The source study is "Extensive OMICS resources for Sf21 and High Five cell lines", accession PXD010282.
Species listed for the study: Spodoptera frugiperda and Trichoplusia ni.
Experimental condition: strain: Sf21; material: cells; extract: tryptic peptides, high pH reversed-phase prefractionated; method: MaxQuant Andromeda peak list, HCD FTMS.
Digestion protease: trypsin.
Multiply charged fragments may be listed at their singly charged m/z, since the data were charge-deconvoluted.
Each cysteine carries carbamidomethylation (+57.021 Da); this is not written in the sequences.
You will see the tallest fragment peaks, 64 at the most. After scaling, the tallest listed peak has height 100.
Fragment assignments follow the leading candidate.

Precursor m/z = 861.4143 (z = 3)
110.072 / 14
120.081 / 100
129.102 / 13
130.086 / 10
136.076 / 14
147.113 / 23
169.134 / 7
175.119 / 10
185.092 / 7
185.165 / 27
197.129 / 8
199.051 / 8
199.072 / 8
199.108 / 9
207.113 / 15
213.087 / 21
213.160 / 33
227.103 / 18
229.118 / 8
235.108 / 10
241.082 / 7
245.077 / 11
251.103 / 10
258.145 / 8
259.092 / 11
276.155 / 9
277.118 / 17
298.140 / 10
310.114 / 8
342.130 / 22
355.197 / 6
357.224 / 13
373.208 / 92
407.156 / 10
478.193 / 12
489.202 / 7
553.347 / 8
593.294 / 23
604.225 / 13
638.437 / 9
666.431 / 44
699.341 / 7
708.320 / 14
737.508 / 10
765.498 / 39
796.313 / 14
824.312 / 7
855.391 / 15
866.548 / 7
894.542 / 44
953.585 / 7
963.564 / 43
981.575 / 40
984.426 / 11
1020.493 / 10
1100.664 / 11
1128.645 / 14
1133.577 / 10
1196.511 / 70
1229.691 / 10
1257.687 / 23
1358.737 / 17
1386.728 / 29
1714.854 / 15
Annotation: y1 147.11, y2 276.16, y3 373.21, y5 593.29, y6 708.32, y7 855.39, y8 984.43, y10 1196.51, b3 357.22, b5 553.35, b6 666.43, b7 765.50, b8 894.54, b9 981.58, b10 1128.65, b11 1257.69, b12 1386.73, y1-H2O 129.10, y1-NH3 130.09, y2-H2O 258.15, y3-H2O 355.20, b9-H2O 963.56, a6 638.44, a7 737.51, a8 866.55, a9 953.59, a11 1229.69, a12 1358.74, int PV-CO 169.13, int PD-CO 185.09, int VI-CO 185.17, int PV 197.13, int EP-CO 199.11, int SF-CO 207.11, int PD 213.09, int VI 213.16, int EP 227.10, int VE 229.12, int SF 235.11, int EE-H2O 241.08, int DE 245.08, int EE 259.09, int FE 277.12, int EPD 342.13, int PDEF 489.20, int PDEFD 604.23, imm. F 120.08, imm. Y 136.08
Candidate: SLRPVIVESFEEPDEFDGYPEK - 0.99
Mods: none | Molecular formula: C117H172N26O40 | Monoisotopic mass: 2581.2224 Da | Share of listed intensity explained: 86% | Backbone bonds with an ion: 16 of 21 | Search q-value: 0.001 | Observed mass: 2581.221 Da | Termini: one end was not made by the enzyme | Residues the ladder does not order: S1-R3, P4-V5, P13-D14, G18-Y19